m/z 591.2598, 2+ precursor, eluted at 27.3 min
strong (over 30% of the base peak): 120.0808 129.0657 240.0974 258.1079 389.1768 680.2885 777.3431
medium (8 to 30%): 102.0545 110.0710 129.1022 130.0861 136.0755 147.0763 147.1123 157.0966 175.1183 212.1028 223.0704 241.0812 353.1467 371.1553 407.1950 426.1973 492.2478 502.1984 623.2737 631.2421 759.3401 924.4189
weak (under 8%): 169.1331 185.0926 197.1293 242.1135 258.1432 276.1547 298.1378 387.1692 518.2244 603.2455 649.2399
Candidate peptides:
  EQFPGSEMEK (99%)
Share of listed intensity explained: 75%
Bonds covered: 7 of 9
Order taken from the database: E1-Q2, S6-E7
Assignments:
777.3431: y7+
120.0808: imm. F
240.0974: b2-H2O+
389.1768: y7++
258.1079: b2+
680.2885: y6+
371.1553: int(PGSE)
924.4189: y8+
147.1123: y1+
129.1022: y1-H2O+
631.2421: int(PGSEME)
102.0545: a1+
241.0812: b2-NH3+
623.2737: y5+
407.1950: y3+
502.1984: int(PGSEM)
130.0861: y1-NH3+
759.3401: y7-H2O+
258.1432: y2-H2O+
387.1692: b3-H2O+
276.1547: y2+
242.1135: int(PGS)
518.2244: y4-H2O+

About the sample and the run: Recorded for this sample: run type: standard. Method used for fragmentation: HCD. Sample: chemically synthesised peptides.